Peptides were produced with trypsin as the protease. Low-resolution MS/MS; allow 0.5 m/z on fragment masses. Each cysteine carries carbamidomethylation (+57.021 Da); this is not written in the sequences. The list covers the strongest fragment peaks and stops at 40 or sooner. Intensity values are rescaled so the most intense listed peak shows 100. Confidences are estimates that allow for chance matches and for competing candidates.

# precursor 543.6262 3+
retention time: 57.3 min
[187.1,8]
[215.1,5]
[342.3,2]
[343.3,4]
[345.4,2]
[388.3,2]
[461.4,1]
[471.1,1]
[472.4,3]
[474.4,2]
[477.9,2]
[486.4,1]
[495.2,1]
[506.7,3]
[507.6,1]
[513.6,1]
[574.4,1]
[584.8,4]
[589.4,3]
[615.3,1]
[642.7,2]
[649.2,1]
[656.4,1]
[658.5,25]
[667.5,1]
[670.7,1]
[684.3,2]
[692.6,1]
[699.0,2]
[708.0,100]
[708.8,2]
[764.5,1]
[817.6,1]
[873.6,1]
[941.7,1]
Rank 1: TIVFITHDLDEAVR, probability 0.99
Molecular formula: C73H117N19O23
Theoretical neutral mass: 1627.8570 Da
Mass error: -0.1 ppm
Intensity explained: 80%
Precursor neutral mass: 1627.857 Da
Residues the ladder does not order: T1-I2, I5-T6, H7-L9, E11-R14
Annotated peaks: y(4) (474.4); y(5) (589.4); y(8)^2 (477.9); y(10)^2 (584.8); y(11)^2 (658.5); y(12)^2 (708.0); y(12)^3 (472.4); b(2) (215.1); a(2) (187.1)